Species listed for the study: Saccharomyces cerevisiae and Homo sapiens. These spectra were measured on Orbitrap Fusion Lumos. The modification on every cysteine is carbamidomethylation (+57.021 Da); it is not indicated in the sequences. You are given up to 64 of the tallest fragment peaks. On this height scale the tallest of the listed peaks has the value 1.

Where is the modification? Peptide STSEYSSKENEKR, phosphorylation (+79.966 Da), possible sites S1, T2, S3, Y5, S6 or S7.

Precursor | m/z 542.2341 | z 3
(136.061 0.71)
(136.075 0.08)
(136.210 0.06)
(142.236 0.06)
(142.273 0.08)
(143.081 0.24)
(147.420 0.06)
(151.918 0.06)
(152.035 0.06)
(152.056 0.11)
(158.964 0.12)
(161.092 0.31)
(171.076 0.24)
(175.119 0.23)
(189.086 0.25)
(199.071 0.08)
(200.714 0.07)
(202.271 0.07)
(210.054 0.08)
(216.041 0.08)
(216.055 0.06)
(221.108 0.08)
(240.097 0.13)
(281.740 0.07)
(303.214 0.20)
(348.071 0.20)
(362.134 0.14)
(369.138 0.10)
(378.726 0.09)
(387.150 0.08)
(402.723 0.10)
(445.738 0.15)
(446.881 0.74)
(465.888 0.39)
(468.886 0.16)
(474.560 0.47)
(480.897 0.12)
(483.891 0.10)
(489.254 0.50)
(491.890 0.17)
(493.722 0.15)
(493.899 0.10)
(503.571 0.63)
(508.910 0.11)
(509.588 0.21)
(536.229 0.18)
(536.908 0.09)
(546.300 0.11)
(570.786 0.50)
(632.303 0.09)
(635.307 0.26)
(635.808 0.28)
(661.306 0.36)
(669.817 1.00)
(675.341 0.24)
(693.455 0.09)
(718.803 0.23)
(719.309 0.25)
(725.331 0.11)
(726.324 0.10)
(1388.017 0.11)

With the modification on S3 there is a fit to b2+ at 189.086 and y11++ at 718.803; with it on T2 there is not. The ions b2+ at 189.086 and y11++ at 718.803 fit S3 and not S1. What is seen for y9++ at 570.786 and y10++ at 635.307 fits S3 and does not fit Y5. S3 is the modified position, so the peptide reads STS[Phospho]EYSSKENEKR.

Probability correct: 0.99
Peak identities: y1+ (175.119), y2+ (303.214), y4+ (546.300), y5+ (675.341), y7++ (445.738), y8++ (489.254), y9++ (570.786), y10++ (635.307), y11++ (718.803), b2+ (189.086), y11-H3PO4++ (669.817), b2-H2O+ (171.076), b4-H3PO4+ (387.150), a2+ (161.092), p-H2O+++ (536.229), Y immonium (136.075), y10++ isotope (635.808), y11++ isotope (719.309)